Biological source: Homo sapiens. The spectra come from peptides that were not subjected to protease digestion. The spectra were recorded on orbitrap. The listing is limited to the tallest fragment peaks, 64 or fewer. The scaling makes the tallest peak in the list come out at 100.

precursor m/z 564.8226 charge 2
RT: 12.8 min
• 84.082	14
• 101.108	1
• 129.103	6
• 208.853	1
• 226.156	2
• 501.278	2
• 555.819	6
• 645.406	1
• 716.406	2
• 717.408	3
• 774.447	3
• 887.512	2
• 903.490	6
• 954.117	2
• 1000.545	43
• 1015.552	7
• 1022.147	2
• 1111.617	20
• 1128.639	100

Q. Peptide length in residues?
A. 9 amino acid residues.

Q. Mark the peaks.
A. {"84.082": "imm(K-NH3)", "101.108": "a1", "226.156": "b2", "555.819": "prec-H2O++", "645.406": "y5", "774.447": "y6", "903.490": "y7", "1000.545": "y8", "1128.639": "prec"}

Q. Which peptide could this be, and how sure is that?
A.
- KPEEQRKTL - almost certain, 99%